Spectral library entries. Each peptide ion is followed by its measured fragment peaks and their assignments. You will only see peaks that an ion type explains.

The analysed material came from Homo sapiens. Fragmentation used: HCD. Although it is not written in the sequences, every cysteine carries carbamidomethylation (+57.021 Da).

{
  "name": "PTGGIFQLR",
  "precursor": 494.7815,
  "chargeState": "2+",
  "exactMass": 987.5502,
  "x": [101.07, 112.09, 120.08, 158.09, 159.08, 171.11, 175.12, 181.10, 199.11, 216.10, 228.13, 238.12, 271.18, 276.13, 288.20, 313.15, 329.18, 375.20, 389.22, 416.26, 546.30, 563.33, 676.41, 733.44, 773.43, 790.46, 873.49, 891.51],
  "abundance": [5, 3, 26, 7, 3, 52, 28, 7, 14, 5, 5, 6, 6, 10, 9, 7, 3, 3, 3, 6, 5, 25, 6, 14, 4, 96, 7, 100],
  "annotation": ["imm. Q", "imm. R-NH3", "imm. F", "y1-NH3", "internal-TG", "a2", "y1", "b2-H2O", "b2", "internal-TGG", "a3", "b3-H2O", "y2-NH3", "internal-FQ", "y2", "b4", "internal-TGGI", "internal-GGIF", "internal-IFQ", "y3", "y4-NH3", "y4", "y5", "y6", "y7-NH3", "y7", "y8-H2O", "y8"]
}
Posterior probability: 99%

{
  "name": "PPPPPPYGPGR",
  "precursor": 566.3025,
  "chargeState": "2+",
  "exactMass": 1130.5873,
  "x": [167.12, 175.12, 195.11, 323.67, 372.20, 386.22, 420.72, 469.25, 517.78, 549.28, 557.29, 646.33, 726.36, 743.38, 823.41, 840.44, 920.46, 937.49, 1034.54],
  "abundance": [20, 3, 39, 14, 69, 3, 85, 72, 50, 5, 1, 28, 3, 49, 3, 63, 3, 100, 14],
  "annotation": ["a2", "y1", "b2", "y6 2+", "y7 2+", "y4", "y8 2+", "y9 2+", "y10 2+", "y5", "p-H2O 2+", "y6", "y7-NH3", "y7", "y8-NH3", "y8", "y9-NH3", "y9", "y10"]
}
Posterior probability: 99%

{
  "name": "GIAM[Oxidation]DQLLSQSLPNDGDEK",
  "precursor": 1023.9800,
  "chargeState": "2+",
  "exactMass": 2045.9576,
  "x": [219.08, 242.15, 327.13, 334.10, 391.13, 448.20, 499.17, 615.24, 677.28, 745.36, 756.31, 774.32, 887.41, 974.43, 1085.46, 1189.53, 1302.63, 1415.70],
  "abundance": [4, 4, 3, 6, 4, 5, 5, 5, 5, 4, 4, 100, 15, 6, 5, 26, 13, 7],
  "annotation": ["internal-AM[Oxidation]", "b3", "internal-PND", "internal-AM[Oxidation]D", "internal-M[Oxidation]DQ", "y4", "internal-PNDGD", "b6-NH3", "y6", "b7", "y7-H2O", "y7", "y8", "y9", "y10-NH3", "y11", "y12", "y13"]
}
Posterior probability: 99%

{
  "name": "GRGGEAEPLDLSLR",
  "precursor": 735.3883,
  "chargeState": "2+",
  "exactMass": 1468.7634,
  "x": [158.09, 173.13, 175.12, 197.10, 201.12, 214.13, 271.18, 288.20, 326.17, 358.21, 375.24, 440.18, 457.21, 471.30, 488.32, 491.73, 528.25, 603.35, 629.30, 640.27, 657.29, 726.38, 726.88, 796.45, 813.48, 867.43, 942.52, 982.46, 1013.56, 1095.55, 1164.57, 1182.58, 1199.61, 1256.65, 1267.67, 1295.65],
  "abundance": [2, 2, 26, 10, 2, 9, 5, 6, 5, 4, 5, 2, 12, 2, 100, 2, 2, 4, 5, 2, 33, 12, 16, 4, 41, 5, 7, 89, 16, 6, 2, 7, 2, 17, 5, 9],
  "annotation": ["y1-NH3", "internal-LS-CO", "y1", "b2-NH3", "internal-LS", "b2", "y2-NH3", "y2", "internal-PLD", "y3-NH3", "y3", "b5-NH3", "b5", "y4-NH3", "y4", "b10 2+", "b6", "y5", "a7", "b7-NH3", "b7", "p-H2O 2+", "p-NH3 2+", "y7-NH3", "y7", "b9", "y8", "b10", "y9", "b11", "b12-H2O", "b12", "y11", "y12", "a13", "b13"]
}
Posterior probability: 99%